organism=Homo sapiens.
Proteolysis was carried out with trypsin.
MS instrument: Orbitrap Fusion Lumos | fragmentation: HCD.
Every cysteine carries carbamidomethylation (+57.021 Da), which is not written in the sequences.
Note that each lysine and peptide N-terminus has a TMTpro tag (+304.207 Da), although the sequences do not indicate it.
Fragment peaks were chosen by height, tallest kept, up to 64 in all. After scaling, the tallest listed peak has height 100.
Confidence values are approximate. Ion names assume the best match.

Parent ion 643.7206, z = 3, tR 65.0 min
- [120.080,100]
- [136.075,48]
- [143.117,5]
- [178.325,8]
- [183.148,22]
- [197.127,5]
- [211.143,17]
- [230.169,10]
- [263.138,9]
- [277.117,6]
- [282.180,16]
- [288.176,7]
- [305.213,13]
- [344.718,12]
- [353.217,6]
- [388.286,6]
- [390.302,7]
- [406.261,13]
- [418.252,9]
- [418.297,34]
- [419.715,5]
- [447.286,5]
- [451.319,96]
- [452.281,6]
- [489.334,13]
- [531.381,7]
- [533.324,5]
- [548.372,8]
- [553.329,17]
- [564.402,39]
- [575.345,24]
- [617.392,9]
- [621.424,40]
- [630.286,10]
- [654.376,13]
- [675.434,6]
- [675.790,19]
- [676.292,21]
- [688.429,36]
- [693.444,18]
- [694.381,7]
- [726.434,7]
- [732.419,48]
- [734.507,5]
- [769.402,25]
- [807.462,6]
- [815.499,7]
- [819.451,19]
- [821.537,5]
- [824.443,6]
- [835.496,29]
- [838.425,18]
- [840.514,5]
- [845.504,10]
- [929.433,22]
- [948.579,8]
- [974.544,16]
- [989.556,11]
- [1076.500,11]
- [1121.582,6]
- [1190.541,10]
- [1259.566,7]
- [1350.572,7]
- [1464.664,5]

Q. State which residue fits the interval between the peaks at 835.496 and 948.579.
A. The gap amounts to 113.083; the matching residue is leucine or isoleucine (L/I) at residue mass 113.084.

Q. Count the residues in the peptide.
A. Residue count: 12.

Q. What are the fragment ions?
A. 451.32 is y1 +K, 564.40 is y2 +L, 621.42 is y3 +G, 734.51 is y4 +L, 821.54 is y5 +S, 447.29 is b2 +AA, 575.35 is b3 +Q, 688.43 is b4 +L, 835.50 is b5 +F, 948.58 is b6 +L, 120.08 is F immonium, 305.21 is cleaved tag

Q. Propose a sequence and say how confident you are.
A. AAQLFLCSLGLK [confident, 99%]

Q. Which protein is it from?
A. Endoribonuclease Dicer (DICER1, Q9UPY3), residues 1578 to 1589.

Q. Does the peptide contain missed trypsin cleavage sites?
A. Missed cleavages: none.